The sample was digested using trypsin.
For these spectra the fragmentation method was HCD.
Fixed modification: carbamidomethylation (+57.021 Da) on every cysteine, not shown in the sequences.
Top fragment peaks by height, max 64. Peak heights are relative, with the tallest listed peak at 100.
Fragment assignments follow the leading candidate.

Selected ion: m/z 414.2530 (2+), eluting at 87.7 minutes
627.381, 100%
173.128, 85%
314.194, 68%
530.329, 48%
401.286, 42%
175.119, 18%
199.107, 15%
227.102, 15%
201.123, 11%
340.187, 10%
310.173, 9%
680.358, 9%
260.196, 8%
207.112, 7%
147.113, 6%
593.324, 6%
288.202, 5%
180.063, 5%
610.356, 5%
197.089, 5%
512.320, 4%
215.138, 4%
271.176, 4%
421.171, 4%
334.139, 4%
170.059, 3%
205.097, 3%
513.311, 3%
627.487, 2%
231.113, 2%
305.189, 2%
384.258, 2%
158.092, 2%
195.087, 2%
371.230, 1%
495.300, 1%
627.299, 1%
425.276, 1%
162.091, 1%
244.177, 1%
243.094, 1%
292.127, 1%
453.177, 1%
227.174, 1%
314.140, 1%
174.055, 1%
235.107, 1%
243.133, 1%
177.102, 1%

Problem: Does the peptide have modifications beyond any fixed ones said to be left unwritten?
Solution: No modification to report.

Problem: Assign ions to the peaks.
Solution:
* 175.119 = y1
* 288.202 = y2
* 401.286 = y3
* 530.329 = y4
* 627.381 = y5
* 314.194 = y5++
* 201.123 = b2
* 158.092 = y1-NH3
* 271.176 = y2-NH3
* 384.258 = y3-NH3
* 512.320 = y4-H2O
* 610.356 = y5-NH3
* 305.189 = y5-H2O++
* 173.128 = a2
* 199.107 = internal-PE-CO
* 215.138 = internal-EL-CO
* 227.102 = internal-PE
* 227.174 = internal-LL
* 243.133 = internal-EL
* 340.187 = internal-IPE

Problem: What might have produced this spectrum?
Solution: SIPELLR, 99%